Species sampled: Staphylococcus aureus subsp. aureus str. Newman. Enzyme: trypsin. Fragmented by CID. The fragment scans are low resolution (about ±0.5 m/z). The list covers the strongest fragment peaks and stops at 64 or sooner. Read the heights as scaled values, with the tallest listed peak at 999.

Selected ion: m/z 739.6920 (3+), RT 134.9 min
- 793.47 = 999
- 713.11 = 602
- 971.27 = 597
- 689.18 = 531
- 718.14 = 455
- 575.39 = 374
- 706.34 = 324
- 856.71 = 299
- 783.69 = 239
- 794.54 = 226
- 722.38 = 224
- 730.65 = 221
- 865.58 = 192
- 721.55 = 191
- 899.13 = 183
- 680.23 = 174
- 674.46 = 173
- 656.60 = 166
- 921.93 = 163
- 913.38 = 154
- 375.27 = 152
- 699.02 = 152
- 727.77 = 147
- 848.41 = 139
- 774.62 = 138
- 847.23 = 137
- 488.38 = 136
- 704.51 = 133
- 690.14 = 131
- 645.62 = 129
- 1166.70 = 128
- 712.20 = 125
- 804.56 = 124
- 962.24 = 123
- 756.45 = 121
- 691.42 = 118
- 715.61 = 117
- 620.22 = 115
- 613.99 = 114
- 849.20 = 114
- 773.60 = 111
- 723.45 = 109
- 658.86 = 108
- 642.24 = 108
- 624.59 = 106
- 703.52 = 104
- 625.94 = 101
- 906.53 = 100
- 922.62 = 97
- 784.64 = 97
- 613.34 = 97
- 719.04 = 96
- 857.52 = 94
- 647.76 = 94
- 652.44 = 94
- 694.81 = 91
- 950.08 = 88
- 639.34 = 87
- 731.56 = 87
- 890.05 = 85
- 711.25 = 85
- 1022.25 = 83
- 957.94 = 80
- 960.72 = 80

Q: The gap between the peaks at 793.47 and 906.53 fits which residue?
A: Gap 113.06: leucine or isoleucine (L/I), residue mass 113.08.

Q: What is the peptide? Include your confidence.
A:
* FEDLFSKEEWLSMSLAER (near certain, 99%)

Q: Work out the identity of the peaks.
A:
ion	m/z
y3	375.27
y4	488.38
y5	575.39
y6	706.34
y7	793.47
y8	906.53
y13 2+	783.69
y16 2+	971.27
b5	652.44
b10 2+	656.60
b11 2+	713.11
b12 2+	756.45
b14 2+	865.58
b15 2+	921.93
b16 2+	957.94
b17 2+	1022.25
y7 isotope	794.54